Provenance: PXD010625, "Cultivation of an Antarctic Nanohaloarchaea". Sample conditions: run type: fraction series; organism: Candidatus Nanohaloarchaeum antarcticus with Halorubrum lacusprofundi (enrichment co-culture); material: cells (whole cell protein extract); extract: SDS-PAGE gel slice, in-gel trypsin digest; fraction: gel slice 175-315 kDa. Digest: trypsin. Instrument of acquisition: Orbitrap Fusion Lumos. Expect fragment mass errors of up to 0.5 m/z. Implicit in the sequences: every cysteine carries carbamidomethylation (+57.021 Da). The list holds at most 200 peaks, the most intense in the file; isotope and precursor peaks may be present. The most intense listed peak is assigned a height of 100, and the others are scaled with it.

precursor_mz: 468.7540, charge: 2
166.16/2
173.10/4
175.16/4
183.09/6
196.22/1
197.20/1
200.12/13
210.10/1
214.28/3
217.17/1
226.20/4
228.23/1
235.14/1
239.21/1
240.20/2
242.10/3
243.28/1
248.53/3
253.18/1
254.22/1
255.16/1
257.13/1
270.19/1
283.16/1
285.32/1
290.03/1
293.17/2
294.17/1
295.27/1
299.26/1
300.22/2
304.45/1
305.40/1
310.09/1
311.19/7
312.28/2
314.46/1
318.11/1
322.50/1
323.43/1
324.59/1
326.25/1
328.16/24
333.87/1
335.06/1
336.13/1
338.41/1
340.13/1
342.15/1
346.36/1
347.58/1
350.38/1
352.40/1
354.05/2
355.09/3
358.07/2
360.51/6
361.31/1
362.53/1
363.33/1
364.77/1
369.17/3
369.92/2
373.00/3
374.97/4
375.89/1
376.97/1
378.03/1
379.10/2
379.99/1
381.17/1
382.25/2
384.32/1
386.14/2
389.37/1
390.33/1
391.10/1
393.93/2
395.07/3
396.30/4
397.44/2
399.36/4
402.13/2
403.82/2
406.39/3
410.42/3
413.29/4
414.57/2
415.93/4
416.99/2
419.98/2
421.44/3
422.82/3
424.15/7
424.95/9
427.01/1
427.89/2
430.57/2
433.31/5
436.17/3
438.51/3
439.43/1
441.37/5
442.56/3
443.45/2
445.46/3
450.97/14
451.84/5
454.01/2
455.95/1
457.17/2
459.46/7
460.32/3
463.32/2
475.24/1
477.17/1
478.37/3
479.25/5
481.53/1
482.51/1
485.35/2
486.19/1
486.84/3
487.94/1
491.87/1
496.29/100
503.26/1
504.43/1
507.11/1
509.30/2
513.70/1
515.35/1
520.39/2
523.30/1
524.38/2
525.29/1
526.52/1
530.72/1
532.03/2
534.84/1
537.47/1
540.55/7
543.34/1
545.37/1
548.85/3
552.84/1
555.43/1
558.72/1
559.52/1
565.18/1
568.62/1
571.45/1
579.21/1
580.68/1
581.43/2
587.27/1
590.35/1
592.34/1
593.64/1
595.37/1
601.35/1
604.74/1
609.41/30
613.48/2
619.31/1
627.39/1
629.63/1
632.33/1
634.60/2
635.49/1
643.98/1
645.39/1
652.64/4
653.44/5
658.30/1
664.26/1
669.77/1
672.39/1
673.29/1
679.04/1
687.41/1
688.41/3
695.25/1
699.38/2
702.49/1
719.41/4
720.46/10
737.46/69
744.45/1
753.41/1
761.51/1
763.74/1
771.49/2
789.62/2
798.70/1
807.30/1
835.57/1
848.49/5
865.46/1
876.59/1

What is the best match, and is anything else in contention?
1. AQQIPSHR, 99%

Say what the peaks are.
y1: 175.16
b2-17: 183.09
b2: 200.12
b3-17: 311.19
b3: 328.16
y3: 399.36
a4: 413.29
b4: 441.37
y4-18: 478.37
y4-17: 479.25
y4: 496.29
b5-18: 520.39
y5: 609.41
y6-18: 719.41
y6-17: 720.46
y6: 737.46
y7-17: 848.49

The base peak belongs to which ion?
At m/z 496.29 the ion is y4, which denotes the last 4 residues (PSHR), charge 1+.

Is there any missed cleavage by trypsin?
Missed cleavages: none.